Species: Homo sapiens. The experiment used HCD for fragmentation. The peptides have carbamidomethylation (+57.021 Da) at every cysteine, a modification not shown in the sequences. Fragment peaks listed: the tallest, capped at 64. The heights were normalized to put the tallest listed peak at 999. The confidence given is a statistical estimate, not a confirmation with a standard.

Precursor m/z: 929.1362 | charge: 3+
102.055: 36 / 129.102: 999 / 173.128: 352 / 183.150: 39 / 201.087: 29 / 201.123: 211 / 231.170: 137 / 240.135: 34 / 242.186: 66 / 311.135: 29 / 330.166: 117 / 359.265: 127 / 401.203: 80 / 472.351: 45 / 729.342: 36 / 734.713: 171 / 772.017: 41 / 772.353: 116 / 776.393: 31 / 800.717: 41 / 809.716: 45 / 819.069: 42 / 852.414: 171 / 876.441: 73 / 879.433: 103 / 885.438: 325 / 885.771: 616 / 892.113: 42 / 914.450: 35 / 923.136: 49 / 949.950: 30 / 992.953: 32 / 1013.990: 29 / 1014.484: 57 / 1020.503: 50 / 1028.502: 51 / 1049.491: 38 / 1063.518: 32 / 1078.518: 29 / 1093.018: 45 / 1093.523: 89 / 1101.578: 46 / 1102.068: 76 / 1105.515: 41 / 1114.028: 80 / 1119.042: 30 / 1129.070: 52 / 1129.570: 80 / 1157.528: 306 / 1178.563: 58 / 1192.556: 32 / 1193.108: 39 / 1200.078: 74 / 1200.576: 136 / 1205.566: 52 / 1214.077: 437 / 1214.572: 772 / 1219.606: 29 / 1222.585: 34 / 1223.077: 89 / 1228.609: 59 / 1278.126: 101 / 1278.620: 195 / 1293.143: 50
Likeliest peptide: SLEAQAEKYSQKEDRYEEEIKVL
Probability: 0.99
Runners-up: none
Molecular formula: C121H193N31O44
Calculated monoisotopic mass: 2784.3818 Da
Precursor mass error: +1.8 ppm
Explained intensity: 47%
Cleavages seen: 10 of 22
Residues whose order the peaks leave open: S1-L2, A6-E7, K8-Y9, S10-E18, V22-L23
Marked peaks:
231.170 → y2
359.265 → y3
472.351 → y4
1129.070 → y18^2+
1193.108 → y19^2+
1228.609 → y20^2+
1293.143 → y21^2+
201.123 → b2
330.166 → b3
401.203 → b4
729.342 → b7
1020.503 → b9
1093.018 → b18^2+
1157.528 → b19^2+
1214.077 → b20^2+
1278.126 → b21^2+
1219.606 → y20-18^2+
1205.566 → b20-17^2+
173.128 → a2
923.136 → precursor-18^3+
102.055 → immonium E
1093.523 → b18^2+ 13C
1129.570 → y18^2+ 13C
1214.572 → b20^2+ 13C
1278.620 → b21^2+ 13C